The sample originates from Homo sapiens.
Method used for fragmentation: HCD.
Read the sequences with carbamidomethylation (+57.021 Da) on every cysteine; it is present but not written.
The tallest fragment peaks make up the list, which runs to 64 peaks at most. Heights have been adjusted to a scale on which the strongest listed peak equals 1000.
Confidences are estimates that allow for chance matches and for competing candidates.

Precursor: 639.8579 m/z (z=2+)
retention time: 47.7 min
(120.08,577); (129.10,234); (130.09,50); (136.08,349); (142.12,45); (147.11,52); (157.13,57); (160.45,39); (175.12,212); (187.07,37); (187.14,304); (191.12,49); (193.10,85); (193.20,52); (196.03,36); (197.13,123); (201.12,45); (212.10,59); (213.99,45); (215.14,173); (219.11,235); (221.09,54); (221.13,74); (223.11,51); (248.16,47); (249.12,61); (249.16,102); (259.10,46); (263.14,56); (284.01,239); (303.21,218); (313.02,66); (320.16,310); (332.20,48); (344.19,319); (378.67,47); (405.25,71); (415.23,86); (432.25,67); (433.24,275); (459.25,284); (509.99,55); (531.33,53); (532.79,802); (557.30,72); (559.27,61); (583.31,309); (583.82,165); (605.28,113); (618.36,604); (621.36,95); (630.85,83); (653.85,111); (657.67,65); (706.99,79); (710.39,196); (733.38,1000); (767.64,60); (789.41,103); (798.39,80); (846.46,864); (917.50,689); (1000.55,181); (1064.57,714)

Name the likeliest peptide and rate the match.
LTFALDSVERK
P(correct): 0.99
Next best: none

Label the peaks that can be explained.
120.08 [imm F] | 129.10 [y1-H2O] | 130.09 [y1-NH3] | 147.11 [y1] | 187.14 [a2] | 191.12 [internal FA-CO] | 197.13 [b2-H2O] | 215.14 [b2] | 219.11 [internal FA] | 221.13 [internal TF-CO] | 249.12 [internal TF] | 303.21 [y2] | 320.16 [internal TFA] | 332.20 [internal FAL] | 344.19 [b3-H2O] | 405.25 [a4] | 415.23 [b4-H2O] | 432.25 [y3] | 433.24 [b4] | 459.25 [y8 2+] | 531.33 [y4] | 532.79 [y9 2+] | 583.31 [y10 2+] | 618.36 [y5] | 630.85 [parent-H2O 2+] | 733.38 [y6] | 846.46 [y7] | 917.50 [y8] | 1064.57 [y9]

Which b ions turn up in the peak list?
b2 and b4.

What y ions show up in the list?
y1, y2, y3, y4, y5, y6, y7, y8, y9 and y10.